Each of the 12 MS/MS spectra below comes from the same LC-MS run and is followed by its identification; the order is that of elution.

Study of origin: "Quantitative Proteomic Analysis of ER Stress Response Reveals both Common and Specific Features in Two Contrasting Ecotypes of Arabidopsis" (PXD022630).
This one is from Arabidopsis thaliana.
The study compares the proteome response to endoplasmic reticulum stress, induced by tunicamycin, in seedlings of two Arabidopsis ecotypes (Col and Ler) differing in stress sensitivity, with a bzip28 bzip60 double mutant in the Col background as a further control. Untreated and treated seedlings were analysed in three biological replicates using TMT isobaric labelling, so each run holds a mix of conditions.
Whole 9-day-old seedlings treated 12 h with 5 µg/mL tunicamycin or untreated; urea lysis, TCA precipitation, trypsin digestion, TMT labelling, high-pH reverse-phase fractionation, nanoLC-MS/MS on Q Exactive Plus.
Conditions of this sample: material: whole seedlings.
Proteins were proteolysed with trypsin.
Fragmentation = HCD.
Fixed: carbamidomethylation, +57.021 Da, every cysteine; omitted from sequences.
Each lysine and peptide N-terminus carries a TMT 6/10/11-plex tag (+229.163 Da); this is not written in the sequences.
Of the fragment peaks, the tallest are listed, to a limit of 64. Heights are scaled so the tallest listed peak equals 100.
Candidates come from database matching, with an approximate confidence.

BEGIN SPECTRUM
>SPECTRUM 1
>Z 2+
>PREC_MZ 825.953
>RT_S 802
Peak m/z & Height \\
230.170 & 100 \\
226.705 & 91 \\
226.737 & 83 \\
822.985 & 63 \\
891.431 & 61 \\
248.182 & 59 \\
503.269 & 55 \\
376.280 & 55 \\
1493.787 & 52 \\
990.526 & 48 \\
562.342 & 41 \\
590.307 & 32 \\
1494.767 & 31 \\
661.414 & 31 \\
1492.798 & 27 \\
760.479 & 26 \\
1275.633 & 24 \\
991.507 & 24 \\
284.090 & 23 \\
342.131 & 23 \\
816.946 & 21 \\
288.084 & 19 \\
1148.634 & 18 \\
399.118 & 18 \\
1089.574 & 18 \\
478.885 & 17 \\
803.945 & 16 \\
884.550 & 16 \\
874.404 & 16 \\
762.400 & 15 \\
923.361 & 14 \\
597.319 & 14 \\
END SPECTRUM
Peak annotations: y1 +K = 376.280 | y3 +GE = 562.342 | y4 +V = 661.414 | y5 +V = 760.479 | y9 = 1148.634 | b3 +SAD = 503.269 | b4 +S = 590.307 | b6 +AT = 762.400 | b7 +E = 891.431 | b9 +VV = 1089.574 | b11 +GE = 1275.633 | prec-H2O++ = 816.946 | cleaved tag = 230.170
Call: SADSATEVVGEK [fairly high, 90%]
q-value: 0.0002 | Precursor neutral mass: 1649.891 Da

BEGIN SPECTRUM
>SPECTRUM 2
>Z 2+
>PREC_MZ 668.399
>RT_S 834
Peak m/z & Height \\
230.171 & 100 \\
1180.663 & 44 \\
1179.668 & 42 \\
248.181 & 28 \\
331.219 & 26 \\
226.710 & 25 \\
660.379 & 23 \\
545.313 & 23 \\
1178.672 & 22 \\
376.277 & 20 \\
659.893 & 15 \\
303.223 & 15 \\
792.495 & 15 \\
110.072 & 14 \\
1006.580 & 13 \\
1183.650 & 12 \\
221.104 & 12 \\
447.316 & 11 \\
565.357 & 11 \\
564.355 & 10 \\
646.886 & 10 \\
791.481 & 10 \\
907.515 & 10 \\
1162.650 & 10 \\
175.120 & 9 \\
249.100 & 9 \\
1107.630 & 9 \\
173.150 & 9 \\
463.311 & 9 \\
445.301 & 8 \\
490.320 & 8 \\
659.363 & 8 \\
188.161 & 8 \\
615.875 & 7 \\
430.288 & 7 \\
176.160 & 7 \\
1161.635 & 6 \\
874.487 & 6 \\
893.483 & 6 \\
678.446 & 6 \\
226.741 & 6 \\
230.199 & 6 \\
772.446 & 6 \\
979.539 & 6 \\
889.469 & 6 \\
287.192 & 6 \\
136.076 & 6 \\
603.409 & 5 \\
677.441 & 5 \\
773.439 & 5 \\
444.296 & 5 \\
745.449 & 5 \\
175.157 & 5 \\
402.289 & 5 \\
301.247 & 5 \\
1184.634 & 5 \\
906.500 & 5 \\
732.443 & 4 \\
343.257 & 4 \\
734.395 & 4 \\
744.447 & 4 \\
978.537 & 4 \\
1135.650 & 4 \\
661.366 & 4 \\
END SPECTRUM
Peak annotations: y1 +K = 376.277 | y2 +S = 463.311 | y3 +T = 564.355 | y4 +L = 677.441 | y5 +N = 791.481 | y6 +D = 906.500 | b1 +T = 331.219 | b2 +V = 430.288 | b3 +D = 545.313 | b4 +N = 659.363 | b5 +L = 772.446 | y2-H2O = 445.301 | y6-NH3 = 889.469 | a1 = 303.223 | a2 = 402.289 | a5 = 744.447 | prec-NH3++ = 659.893 | cleaved tag = 230.171 | b5 M+1 = 773.439
Call: TVDNLTSK [fairly high, 90%]
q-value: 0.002 | Precursor neutral mass: 1334.783 Da

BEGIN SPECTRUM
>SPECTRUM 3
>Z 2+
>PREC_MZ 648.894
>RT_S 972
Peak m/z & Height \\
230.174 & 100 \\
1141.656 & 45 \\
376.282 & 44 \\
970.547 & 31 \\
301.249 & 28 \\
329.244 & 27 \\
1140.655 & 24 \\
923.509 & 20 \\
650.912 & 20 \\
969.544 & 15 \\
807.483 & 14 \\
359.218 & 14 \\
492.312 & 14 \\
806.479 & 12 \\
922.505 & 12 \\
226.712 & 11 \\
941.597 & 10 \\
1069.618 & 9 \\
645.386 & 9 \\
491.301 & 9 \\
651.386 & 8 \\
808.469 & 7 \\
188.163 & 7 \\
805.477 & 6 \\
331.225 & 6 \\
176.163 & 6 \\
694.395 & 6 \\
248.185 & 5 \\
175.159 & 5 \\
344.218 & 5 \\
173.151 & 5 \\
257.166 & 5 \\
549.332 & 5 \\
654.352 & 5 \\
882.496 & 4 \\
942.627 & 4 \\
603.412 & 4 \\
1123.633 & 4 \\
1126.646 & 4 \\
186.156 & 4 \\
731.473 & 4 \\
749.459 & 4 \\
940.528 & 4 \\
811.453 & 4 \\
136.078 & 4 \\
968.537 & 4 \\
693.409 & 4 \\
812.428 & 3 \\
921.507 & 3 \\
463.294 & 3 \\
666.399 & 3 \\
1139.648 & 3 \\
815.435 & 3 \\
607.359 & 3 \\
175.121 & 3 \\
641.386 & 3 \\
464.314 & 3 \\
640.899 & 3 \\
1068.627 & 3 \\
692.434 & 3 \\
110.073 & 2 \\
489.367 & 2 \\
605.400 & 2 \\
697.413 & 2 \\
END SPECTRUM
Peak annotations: y1 +K = 376.282 | y2 +D = 491.301 | y6 = 805.477 | y7 +Y = 968.537 | b1 +V = 329.244 | b2 +Y = 492.312 | b3 +G = 549.332 | b6 +GSL = 806.479 | b7 +D = 921.507 | a1 = 301.249 | a2 = 464.314 | Y immonium = 136.078 | cleaved tag = 230.174
Call: VYGGSLDK [high, 99%]
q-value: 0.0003 | Precursor neutral mass: 1295.773 Da

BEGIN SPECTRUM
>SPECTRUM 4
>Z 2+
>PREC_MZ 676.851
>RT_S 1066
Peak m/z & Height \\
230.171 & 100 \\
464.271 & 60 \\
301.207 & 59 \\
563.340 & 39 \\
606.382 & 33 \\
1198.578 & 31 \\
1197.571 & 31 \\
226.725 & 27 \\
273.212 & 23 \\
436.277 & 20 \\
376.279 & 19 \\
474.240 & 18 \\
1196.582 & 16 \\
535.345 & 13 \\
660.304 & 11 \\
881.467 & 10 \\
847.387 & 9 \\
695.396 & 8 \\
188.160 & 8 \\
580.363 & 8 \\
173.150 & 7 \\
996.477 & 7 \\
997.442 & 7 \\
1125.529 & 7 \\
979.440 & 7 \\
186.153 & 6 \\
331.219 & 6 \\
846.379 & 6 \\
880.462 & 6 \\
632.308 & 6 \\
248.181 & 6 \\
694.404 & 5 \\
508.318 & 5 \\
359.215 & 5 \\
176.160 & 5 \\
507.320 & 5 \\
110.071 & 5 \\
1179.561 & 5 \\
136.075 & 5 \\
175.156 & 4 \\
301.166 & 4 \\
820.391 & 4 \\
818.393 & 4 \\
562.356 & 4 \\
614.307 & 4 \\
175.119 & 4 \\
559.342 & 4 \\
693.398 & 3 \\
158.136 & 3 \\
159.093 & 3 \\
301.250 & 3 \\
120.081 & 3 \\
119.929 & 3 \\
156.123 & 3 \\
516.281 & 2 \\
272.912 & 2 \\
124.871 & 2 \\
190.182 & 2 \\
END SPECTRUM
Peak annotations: y1 +K = 376.279 | y2 +M = 507.320 | y3 +W = 693.398 | b1 +E = 359.215 | b2 +D = 474.240 | b4 +GE = 660.304 | b5 +W = 846.379 | a1 = 331.219 | a4 = 632.308 | a5 = 818.393 | W immonium = 159.093 | cleaved tag = 230.171
Call: EDGEWMK [fairly high, 90%]
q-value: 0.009 | Precursor neutral mass: 1351.687 Da

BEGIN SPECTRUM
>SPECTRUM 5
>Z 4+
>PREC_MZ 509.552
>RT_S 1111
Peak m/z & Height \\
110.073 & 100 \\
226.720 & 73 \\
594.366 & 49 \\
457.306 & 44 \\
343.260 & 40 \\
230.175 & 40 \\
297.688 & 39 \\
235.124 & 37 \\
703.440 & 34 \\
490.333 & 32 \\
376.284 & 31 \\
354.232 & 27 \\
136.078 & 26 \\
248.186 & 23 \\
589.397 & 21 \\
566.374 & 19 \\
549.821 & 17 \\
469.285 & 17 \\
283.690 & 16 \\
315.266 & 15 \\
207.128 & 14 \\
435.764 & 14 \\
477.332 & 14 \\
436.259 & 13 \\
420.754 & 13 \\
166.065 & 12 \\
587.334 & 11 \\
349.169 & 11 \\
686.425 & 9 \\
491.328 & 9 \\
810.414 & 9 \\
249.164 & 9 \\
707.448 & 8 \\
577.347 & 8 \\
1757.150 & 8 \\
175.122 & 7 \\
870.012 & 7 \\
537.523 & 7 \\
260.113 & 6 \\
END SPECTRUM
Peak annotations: y1 +K = 376.284 | y2 +N = 490.333 | y3 +V = 589.397 | y4 +N = 703.440 | y5++ +H = 420.754 | y6++ +P = 469.285 | b1 +I = 343.260 | b2 +N = 457.306 | b3 +H = 594.366 | b3++ = 297.688 | b4 +I = 707.448 | b4++ = 354.232 | b5++ +Y = 435.764 | b7++ +ID = 549.821 | y4-NH3 = 686.425 | b3-NH3 = 577.347 | a1 = 315.266 | a3 = 566.374 | PH-CO internal = 207.128 | PH internal = 235.124 | PHN internal = 349.169 | H immonium = 110.073 | Y immonium = 136.078 | cleaved tag = 230.175 | b5++ M+1 = 436.259 | y2 M+1 = 491.328
Call: INHIYIDPHNVNK [high, 99%]
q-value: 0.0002 | Precursor neutral mass: 2034.179 Da

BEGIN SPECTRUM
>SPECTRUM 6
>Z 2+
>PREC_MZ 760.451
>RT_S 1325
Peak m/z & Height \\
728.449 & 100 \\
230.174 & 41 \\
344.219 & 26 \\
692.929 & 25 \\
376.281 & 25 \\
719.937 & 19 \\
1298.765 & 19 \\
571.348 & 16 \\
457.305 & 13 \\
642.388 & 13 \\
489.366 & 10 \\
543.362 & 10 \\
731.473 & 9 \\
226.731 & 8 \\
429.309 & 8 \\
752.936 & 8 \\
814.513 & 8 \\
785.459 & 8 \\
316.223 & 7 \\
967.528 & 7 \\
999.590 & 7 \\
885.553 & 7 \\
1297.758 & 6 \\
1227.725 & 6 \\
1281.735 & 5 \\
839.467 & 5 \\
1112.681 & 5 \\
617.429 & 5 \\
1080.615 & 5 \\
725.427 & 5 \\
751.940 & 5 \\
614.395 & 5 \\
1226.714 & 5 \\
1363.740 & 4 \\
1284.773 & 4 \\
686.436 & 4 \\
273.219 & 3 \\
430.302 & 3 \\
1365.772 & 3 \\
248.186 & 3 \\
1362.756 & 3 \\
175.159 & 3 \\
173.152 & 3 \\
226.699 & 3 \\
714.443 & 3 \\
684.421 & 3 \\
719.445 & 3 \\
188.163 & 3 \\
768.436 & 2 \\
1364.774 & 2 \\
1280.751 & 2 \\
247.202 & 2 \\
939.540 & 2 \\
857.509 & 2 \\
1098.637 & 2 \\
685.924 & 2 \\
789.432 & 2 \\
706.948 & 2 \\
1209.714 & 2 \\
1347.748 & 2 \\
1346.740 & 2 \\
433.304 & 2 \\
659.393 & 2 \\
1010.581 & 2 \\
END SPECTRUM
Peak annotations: y1 +K = 376.281 | y2 +L = 489.366 | y3 +Q = 617.429 | y4 +N = 731.473 | b1 +N = 344.219 | b2 +L = 457.305 | b3 +N = 571.348 | b4 +A = 642.388 | b5 +M[Oxidation] = 789.432 | y4-NH3 = 714.443 | y5-CH4SO = 814.513 | y6-CH4SO = 885.553 | y7-CH4SO = 999.590 | y8-CH4SO = 1112.681 | b5-CH4SO = 725.427 | b6-CH4SO = 839.467 | b7-CH4SO = 967.528 | b8-CH4SO = 1080.615 | a1 = 316.223 | a2 = 429.309 | a4 = 614.395 | prec-CH4SO++ = 728.449 | prec-NH3++ = 751.940 | cleaved tag = 230.174
Call: NLNAM[Oxidation]NQLK [high, 99%]
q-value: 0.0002 | Precursor neutral mass: 1518.887 Da

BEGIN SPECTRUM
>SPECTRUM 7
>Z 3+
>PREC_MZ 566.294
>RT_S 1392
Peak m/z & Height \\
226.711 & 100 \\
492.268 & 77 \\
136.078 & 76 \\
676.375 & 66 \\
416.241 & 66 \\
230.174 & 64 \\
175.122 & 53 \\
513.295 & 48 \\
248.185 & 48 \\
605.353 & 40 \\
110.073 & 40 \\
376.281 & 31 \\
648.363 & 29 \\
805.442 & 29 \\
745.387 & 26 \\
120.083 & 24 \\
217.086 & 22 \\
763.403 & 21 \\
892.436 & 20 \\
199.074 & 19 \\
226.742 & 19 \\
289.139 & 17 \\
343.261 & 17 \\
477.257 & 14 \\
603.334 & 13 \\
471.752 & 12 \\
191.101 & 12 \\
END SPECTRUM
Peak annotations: y1 +R = 175.122 | y4 +SVM = 492.268 | y5 +I = 605.353 | y7 +EA = 805.442 | b2 +GE = 416.241 | b3 +P = 513.295 | b5 +YS = 763.403 | b6 +E = 892.436 | y2-NH3 = 289.139 | b5-H2O = 745.387 | SE-H2O internal = 199.074 | SE internal = 217.086 | Y immonium = 136.078 | cleaved tag = 230.174
Call: GEPYSEEAISVMR [high, 99%]
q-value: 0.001 | Precursor neutral mass: 1695.860 Da

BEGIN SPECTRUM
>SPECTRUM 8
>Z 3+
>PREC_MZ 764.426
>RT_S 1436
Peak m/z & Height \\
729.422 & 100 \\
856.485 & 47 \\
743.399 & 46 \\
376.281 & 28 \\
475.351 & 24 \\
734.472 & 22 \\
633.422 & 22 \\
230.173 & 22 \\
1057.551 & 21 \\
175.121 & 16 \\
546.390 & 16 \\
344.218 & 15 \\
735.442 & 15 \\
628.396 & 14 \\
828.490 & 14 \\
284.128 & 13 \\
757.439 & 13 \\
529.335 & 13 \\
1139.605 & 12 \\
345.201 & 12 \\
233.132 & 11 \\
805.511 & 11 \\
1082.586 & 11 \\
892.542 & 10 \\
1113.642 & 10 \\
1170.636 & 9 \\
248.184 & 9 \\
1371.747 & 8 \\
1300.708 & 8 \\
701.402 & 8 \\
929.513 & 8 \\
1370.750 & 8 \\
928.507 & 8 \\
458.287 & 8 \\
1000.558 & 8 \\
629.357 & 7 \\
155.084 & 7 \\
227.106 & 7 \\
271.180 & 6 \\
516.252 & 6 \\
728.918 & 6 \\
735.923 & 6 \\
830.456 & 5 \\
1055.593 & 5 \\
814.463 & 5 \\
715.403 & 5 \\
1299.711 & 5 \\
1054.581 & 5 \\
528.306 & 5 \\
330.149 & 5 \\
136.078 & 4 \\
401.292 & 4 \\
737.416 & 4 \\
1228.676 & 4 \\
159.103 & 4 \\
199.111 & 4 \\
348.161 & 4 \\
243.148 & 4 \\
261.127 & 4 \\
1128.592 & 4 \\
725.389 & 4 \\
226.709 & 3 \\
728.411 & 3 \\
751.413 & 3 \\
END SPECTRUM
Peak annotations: y1 +K = 376.281 | y2 +V = 475.351 | y3 +A = 546.390 | y4 +S = 633.422 | y5 +T = 734.472 | y6 +A = 805.511 | y7 +S = 892.542 | b1 +N = 344.218 | b3 +PS = 528.306 | b4 +T = 629.357 | b5 +N = 743.399 | b6 +L = 856.485 | b8 +PE = 1082.586 | b9 +G = 1139.605 | b5-H2O = 725.389 | a5 = 715.403 | a6 = 828.490 | a8 = 1054.581 | PEG internal = 284.128 | PYS-H2O internal = 330.149 | PYS internal = 348.161 | Y immonium = 136.078 | cleaved tag = 230.173 | a8 M+1 = 1055.593
Call: NPSTNLPEGPYSATSAVK [high, 99%]
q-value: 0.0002 | Precursor neutral mass: 2290.256 Da

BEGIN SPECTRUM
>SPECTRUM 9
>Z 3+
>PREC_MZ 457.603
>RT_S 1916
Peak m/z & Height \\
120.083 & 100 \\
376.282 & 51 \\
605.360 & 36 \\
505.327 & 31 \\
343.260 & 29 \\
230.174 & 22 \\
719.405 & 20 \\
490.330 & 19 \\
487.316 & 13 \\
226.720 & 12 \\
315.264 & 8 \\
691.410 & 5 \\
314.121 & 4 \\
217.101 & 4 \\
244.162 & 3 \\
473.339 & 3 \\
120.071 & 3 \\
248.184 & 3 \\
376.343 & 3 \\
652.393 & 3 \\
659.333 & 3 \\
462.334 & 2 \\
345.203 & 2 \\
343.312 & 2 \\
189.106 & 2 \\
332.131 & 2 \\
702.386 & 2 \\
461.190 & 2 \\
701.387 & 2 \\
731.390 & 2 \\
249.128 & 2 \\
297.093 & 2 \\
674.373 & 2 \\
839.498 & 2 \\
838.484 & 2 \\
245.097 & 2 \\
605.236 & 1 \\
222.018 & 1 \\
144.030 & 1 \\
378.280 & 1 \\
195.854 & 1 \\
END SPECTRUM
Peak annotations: y1 +K = 376.282 | y2 +E = 505.327 | y3 +F = 652.393 | b1 +L = 343.260 | b2 +F = 490.330 | b3 +D = 605.360 | b4 +N = 719.405 | y2-H2O = 487.316 | y2-H2O++ = 244.162 | b4-H2O = 701.387 | a1 = 315.264 | a2 = 462.334 | a4 = 691.410 | F immonium = 120.083 | cleaved tag = 230.174
Call: LFDNFEK [high, 99%]
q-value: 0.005 | Precursor neutral mass: 1369.787 Da

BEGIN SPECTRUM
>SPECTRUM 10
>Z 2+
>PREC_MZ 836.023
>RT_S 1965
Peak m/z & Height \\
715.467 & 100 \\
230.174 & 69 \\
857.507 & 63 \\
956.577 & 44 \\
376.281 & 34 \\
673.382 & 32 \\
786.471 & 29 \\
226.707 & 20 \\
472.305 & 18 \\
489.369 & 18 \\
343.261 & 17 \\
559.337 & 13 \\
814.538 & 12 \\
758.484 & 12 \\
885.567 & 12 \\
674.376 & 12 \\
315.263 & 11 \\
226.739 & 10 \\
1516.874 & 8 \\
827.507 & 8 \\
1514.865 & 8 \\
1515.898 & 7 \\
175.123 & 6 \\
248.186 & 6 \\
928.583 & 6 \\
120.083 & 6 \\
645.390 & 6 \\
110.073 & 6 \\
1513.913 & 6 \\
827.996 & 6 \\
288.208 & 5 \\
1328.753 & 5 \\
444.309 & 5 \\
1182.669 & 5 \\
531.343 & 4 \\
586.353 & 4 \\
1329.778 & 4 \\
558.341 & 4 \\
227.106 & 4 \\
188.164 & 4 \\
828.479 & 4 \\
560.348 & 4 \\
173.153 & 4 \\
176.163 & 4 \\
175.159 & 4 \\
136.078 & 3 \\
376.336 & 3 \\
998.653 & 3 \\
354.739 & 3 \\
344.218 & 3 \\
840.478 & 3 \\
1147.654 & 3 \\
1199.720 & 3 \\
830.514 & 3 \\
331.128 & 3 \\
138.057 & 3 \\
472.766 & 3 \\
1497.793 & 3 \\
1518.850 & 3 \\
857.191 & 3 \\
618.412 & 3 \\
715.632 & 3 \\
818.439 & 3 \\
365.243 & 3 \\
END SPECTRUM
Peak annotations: y1 +K = 376.281 | y2 +I = 489.369 | y3 +E = 618.412 | y4 +P = 715.467 | y5 +V = 814.538 | y6 +A = 885.567 | y7 +I = 998.653 | y9 +SN = 1199.720 | b1 +L = 343.261 | b2 +E = 472.305 | b3 +S = 559.337 | b4 +N = 673.382 | b5 +I = 786.471 | b6 +A = 857.507 | b7 +V = 956.577 | b9 +PE = 1182.669 | b6-NH3 = 840.478 | a1 = 315.263 | a2 = 444.309 | a3 = 531.343 | a4 = 645.390 | a5 = 758.484 | a7 = 928.583 | prec-NH3++ = 827.507 | PE internal = 227.106 | ESN internal = 331.128 | cleaved tag = 230.174 | b3 M+1 = 560.348 | b4 M+1 = 674.376 | prec-NH3++ M+1 = 827.996
Call: LESNIAVPEIK [high, 99%]
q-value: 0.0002 | Precursor neutral mass: 1670.031 Da

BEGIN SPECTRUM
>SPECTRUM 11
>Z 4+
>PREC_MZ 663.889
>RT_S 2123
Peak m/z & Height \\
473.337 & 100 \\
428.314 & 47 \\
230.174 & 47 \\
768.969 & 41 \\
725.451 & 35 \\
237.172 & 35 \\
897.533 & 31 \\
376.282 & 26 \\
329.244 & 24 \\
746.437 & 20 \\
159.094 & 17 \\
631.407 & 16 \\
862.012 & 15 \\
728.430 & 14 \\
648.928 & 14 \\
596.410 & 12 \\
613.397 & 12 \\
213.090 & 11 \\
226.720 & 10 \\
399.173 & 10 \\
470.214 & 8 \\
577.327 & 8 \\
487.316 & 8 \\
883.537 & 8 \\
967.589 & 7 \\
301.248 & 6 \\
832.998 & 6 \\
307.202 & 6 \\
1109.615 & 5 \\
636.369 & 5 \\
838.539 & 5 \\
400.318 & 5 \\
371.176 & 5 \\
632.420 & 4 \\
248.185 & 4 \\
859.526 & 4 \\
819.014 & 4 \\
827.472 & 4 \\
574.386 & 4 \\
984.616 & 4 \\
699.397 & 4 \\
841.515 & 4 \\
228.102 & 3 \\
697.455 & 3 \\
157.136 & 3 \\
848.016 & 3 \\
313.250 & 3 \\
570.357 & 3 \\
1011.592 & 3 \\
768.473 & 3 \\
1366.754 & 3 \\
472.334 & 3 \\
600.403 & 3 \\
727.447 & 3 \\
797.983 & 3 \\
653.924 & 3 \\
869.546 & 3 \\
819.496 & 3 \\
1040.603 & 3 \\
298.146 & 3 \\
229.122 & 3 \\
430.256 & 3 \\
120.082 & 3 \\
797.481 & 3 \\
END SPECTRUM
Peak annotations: y1 +K = 376.282 | y2 +P = 473.337 | y2++ = 237.172 | y3 +T = 574.386 | y4 +G = 631.407 | y5 +D = 746.437 | y6 +I = 859.526 | b1 +V = 329.244 | b2 +V = 428.314 | b4 +PA = 596.410 | b5 +E = 725.451 | b6 +I = 838.539 | b7 +E = 967.589 | b10++ +KPD = 768.969 | b11++ +W = 862.012 | b12++ +A = 897.533 | b14++ +ID = 1011.592 | y4-H2O = 613.397 | y4-H2O++ = 307.202 | y5-H2O = 728.430 | y6-H2O = 841.515 | b8-H2O++ = 653.924 | a1 = 301.248 | a2 = 400.318 | a5 = 697.455 | PD internal = 213.090 | ID internal = 229.122 | PAE internal = 298.146 | PDW internal = 399.173 | PDWA internal = 470.214 | EK internal = 487.316 | KPD internal = 570.357 | IEK internal = 600.403 | EKPD internal = 699.397 | W immonium = 159.094 | cleaved tag = 230.174 | y4 M+1 = 632.420
Call: VVPAEIEKPDWAIDGTPK [high, 99%]
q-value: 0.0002 | Precursor neutral mass: 2651.527 Da

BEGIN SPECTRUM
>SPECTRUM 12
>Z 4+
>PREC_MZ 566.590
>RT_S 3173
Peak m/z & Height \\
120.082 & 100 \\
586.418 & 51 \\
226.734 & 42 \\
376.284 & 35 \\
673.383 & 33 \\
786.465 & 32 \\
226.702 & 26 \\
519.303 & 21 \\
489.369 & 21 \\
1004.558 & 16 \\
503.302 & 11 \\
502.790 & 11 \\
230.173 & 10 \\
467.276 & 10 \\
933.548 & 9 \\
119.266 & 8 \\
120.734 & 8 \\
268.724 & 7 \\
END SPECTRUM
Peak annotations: y1 +K = 376.284 | y2 +L = 489.369 | y3 +P = 586.418 | b3 +TST = 519.303 | b5 +PG = 673.383 | b6 +I = 786.465 | b7 +F = 933.548 | b8 +A = 1004.558 | F immonium = 120.082 | cleaved tag = 230.173
Call: TSTPGIFAIGDVAAFPLK [fairly high, 90%]
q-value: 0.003 | Precursor neutral mass: 2262.331 Da